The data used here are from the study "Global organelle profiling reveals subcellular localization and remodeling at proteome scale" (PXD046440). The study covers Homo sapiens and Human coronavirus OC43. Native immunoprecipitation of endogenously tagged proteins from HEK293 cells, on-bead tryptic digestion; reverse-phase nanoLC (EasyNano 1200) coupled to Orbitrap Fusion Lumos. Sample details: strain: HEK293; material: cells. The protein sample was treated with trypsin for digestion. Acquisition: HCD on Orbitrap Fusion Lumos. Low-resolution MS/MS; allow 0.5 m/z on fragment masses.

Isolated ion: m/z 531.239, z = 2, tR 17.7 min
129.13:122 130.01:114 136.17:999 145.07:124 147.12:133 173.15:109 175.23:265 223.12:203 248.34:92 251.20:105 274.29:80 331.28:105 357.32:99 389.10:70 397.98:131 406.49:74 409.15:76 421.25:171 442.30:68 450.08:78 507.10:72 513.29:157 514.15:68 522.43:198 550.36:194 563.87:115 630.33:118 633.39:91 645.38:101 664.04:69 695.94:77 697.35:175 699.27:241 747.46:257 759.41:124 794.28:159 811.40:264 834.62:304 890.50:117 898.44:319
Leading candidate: YSNM[+15.9949]EFVR
Match probability: 0.99
Modified residues: oxidation on M4
Elemental formula: C46H68N12O15S
Bond coverage: 7 of 7
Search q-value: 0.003
Species: Homo sapiens
Interpreted peaks:
y1: 175.23
a2: 223.12
b2: 251.20
y2: 274.29
y6++: 406.49
y3: 421.25
y7++: 450.08
precursor-H2O++: 522.43
y4: 550.36
y5: 697.35
y6: 811.40
y7: 898.44